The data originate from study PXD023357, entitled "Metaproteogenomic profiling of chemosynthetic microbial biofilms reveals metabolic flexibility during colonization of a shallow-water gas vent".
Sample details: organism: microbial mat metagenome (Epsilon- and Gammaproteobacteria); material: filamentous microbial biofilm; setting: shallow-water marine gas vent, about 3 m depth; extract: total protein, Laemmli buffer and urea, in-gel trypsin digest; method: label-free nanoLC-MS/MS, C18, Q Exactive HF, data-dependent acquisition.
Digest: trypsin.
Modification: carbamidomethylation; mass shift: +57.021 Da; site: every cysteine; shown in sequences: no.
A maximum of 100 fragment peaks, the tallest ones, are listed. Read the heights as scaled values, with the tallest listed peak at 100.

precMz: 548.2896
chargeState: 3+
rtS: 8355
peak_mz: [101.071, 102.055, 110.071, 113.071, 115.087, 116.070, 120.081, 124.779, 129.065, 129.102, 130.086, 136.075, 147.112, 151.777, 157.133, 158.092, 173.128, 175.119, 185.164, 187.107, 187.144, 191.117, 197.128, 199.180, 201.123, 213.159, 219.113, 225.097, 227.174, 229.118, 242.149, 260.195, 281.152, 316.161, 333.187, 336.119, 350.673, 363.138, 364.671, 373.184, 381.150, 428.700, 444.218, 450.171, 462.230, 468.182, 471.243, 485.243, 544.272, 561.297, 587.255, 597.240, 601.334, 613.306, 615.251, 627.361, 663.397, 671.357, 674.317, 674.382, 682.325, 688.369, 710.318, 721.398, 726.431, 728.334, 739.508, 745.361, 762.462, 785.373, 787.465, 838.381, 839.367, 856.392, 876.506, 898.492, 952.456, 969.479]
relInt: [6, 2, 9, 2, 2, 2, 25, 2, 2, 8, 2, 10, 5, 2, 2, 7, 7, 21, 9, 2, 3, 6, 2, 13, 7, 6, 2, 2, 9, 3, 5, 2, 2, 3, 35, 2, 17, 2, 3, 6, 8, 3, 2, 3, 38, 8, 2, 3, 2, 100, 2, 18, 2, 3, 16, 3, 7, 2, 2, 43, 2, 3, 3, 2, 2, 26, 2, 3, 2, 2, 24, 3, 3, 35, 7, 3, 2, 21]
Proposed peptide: DQHSFLQLIVEGTR
Confidence: high, 99%
Also possible: -
Modified residues: none
Molecular formula: C72H115N21O23
Theoretical neutral mass: 1641.8475 Da
Matched intensity: 80%
Backbone bonds with an ion: 10 of 13
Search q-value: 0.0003
Precursor neutral mass: 1641.847 Da
Order not fixed by the main ion series: D1-H3, G12-T13
Peak identities: 101.071 = Imm-Q, 102.055 = Imm-E, 110.071 = Imm-H, 120.081 = Imm-F, 158.092 = y_1-17, 175.119 = y_1, 185.164 = int(IV-28), 199.180 = int(LI-28), 201.123 = int(VE-28), 213.159 = int(IV), 225.097 = int(HS), 227.174 = int(LI), 229.118 = int(VE), 242.149 = int(LQ), 281.152 = y_5^2+, 316.161 = y_3-17, 333.187 = y_3, 363.138 = b_3-18, 364.671 = b_6^2+, 381.150 = b_3, 428.700 = b_7^2+, 444.218 = y_4-18, 450.171 = b_4-18, 462.230 = y_4, 468.182 = b_4, 485.243 = b_8^2+, 544.272 = y_5-17, 561.297 = y_5, 587.255 = a_5, 597.240 = b_5-18, 615.251 = b_5, 674.382 = y_6, 710.318 = b_6-18, 728.334 = b_6, 787.465 = y_7, 838.381 = b_7-18, 839.367 = b_7-17, 856.392 = b_7, 898.492 = y_8-17, 952.456 = b_8-17, 969.479 = b_8